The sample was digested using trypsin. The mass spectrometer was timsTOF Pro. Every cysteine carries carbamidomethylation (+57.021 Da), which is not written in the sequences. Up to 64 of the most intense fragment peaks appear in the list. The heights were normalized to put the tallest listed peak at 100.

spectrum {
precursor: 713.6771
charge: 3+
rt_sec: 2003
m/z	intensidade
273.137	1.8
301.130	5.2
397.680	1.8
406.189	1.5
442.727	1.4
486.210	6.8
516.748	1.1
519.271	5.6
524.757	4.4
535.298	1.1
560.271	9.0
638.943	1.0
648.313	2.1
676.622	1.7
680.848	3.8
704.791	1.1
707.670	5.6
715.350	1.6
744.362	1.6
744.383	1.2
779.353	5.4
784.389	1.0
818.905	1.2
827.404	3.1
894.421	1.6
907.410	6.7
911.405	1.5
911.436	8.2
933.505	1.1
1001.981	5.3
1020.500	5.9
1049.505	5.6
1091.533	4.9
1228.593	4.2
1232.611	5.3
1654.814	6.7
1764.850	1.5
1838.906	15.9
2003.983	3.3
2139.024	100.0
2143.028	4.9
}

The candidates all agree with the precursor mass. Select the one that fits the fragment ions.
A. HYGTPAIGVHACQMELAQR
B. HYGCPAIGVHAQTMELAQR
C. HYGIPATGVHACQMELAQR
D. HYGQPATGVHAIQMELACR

D

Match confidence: near certain
Fragment matches:
prec 2139.024
y_17 1838.906
b_11++ 560.271
b_9 911.436
b_4 486.210
y_7 907.410
y_8 1020.500
y_4 519.271
prec-H2O+++ 707.670
y_6 779.353
b_12 1232.611
b_2 301.130
y_9 1091.533
b_10++ 524.757
y_10 1228.593
b_13++ 680.848
y_15++ 827.404
y_5 648.313
a_2 273.137
b_8-H2O++ 397.680
b_9-NH3 894.421
y_3 406.189
y_16-NH3 1764.850
y_15-NH3++ 818.905